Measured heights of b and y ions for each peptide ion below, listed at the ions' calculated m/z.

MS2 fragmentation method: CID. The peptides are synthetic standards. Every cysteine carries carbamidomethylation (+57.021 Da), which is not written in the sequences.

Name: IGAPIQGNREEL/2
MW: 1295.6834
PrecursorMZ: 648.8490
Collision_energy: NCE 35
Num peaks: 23
242.1499 30 b(3)
261.1445 10 y(2)
339.2027 50 b(4)
390.1871 10 y(3)
423.2092 10 y(7)++
452.2867 50 b(5)
454.2591 20 b(9)++
518.7803 50 b(10)++
528.2776 999 y(9)++
546.2882 60 y(4)
563.7962 170 y(10)++
580.3453 70 b(6)
583.3016 140 b(11)++
592.3069 70 y(11)++
637.3668 20 b(7)
660.3311 30 y(5)
717.3526 200 y(6)
751.4097 20 b(8)
845.4112 140 y(7)
907.5108 30 b(9)
958.4952 30 y(8)
1036.5535 30 b(10)
1055.5480 100 y(9)

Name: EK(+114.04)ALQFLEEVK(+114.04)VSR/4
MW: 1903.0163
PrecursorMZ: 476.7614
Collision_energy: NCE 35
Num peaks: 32
175.1190 20 y(1)
262.1510 80 y(2)
277.8276 100 y(6)+++
278.6581 30 b(4)++
302.1823 140 y(4)++
342.6874 150 b(5)++
351.7165 70 y(5)++
358.5365 50 y(8)+++
361.2194 170 y(3)
372.1878 20 b(2)
407.5593 340 y(9)+++
416.2216 70 b(6)++
443.2249 30 b(3)
450.2455 150 y(10)+++
480.7591 30 y(7)++
487.9402 20 y(11)+++
511.6192 30 y(12)+++
515.2753 120 b(11)+++
537.2849 440 b(8)++
548.2982 20 b(12)+++
556.3090 40 b(4)
577.3088 10 b(13)+++
592.3318 30 y(13)+++
601.8062 70 b(9)++
603.3573 40 y(4)
610.8353 999 y(9)++
651.3405 70 b(10)++
674.8646 90 y(10)++
684.3675 40 b(5)
702.4257 10 y(5)
772.4094 30 b(11)++
831.4359 30 b(6)

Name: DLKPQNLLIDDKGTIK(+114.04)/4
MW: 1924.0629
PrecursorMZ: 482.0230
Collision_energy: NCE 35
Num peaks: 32
187.6235 20 y(2)++
227.6366 30 b(4)++
229.1183 70 b(2)
330.7056 30 y(5)++
335.1855 10 y(8)+++
348.6874 40 b(6)++
357.2133 10 b(3)
372.8802 30 y(9)+++
374.2398 20 y(2)
388.2191 60 y(6)++
405.2294 150 b(7)++
445.7325 100 y(7)++
448.5891 30 y(11)+++
454.2660 70 b(4)
461.7715 80 b(8)++
465.2610 30 b(12)+++
502.2746 430 y(8)++
518.3135 20 b(9)++
523.6263 50 y(13)+++
558.8166 440 y(9)++
566.3246 999 y(14)+++
575.8270 20 b(10)++
582.3246 30 b(5)
615.3586 100 y(10)++
660.4039 20 y(5)
672.3801 50 y(11)++
696.3675 120 b(6)
697.3879 40 b(12)++
775.4308 20 y(6)
776.4225 20 b(14)++
809.4516 40 b(7)
890.4578 40 y(7)

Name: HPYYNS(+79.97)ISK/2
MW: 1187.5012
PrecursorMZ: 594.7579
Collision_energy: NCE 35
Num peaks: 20
234.1448 70 y(2)
235.1190 859 b(2)
281.1264 10 b(4)++
314.6387 100 y(5)++
338.1479 30 b(5)++
347.2289 20 y(3)
398.1823 50 b(3)
421.6471 80 b(6)++
477.7021 999 y(7)++
478.1891 50 b(7)++
514.2272 140 y(4)
521.7051 70 b(8)++
526.2285 490 y(8)++
628.2702 40 y(5)
675.2885 70 b(5)
791.3335 120 y(6)
954.3969 979 y(7)
955.3710 290 b(7)
1042.4030 50 b(8)
1051.4496 190 y(8)

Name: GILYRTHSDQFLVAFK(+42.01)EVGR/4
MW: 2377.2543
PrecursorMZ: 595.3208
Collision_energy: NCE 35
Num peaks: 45
175.1190 20 y(1)
232.1404 140 y(2)
315.6821 90 y(5)++
331.2088 150 y(3)
352.7081 10 b(6)++
389.2163 370 y(6)++
424.7349 250 y(7)++
440.2228 20 b(11)+++
447.2602 30 b(4)
460.2514 589 y(4)
464.7536 10 b(8)++
474.2691 60 y(8)++
477.9175 110 b(12)+++
484.2611 10 y(12)+++
510.9403 200 b(13)+++
513.2719 10 y(13)+++
522.2671 70 b(9)++
530.8111 60 y(9)++
534.6193 310 b(14)+++
583.6422 90 b(15)+++
586.2964 240 b(10)++
630.3569 250 y(5)
640.3440 749 b(16)+++
644.6744 10 y(16)+++
659.8306 150 b(11)++
668.3746 20 y(11)++
683.3582 300 b(17)+++
699.0288 10 y(17)+++
704.4090 20 b(6)
716.3726 789 b(12)++
725.8881 20 y(12)++
735.3881 140 b(19)+++
736.7235 40 y(18)+++
765.9068 929 b(13)++
769.4041 20 y(13)++
774.4182 30 y(19)+++
777.4254 320 y(6)
801.4254 999 b(14)++
848.4625 160 y(7)
874.9596 280 b(15)++
928.4999 40 b(8)
947.5309 30 y(8)
960.0123 120 b(16)++
1024.5337 190 b(17)++
1043.5269 10 b(9)

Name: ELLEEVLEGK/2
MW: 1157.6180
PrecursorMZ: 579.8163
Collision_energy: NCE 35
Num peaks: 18
204.1343 400 y(2)
243.1339 400 b(2)
333.1768 649 y(3)
356.2180 70 b(3)
402.2109 20 y(7)++
446.2609 949 y(4)
458.7529 509 y(8)++
485.2606 80 b(4)
515.2950 10 y(9)++
545.3293 619 y(5)
614.3032 40 b(5)
674.3719 999 y(6)
713.3716 100 b(6)
803.4146 869 y(7)
826.4557 150 b(7)
916.4986 490 y(8)
955.4982 160 b(8)
1012.5197 20 b(9)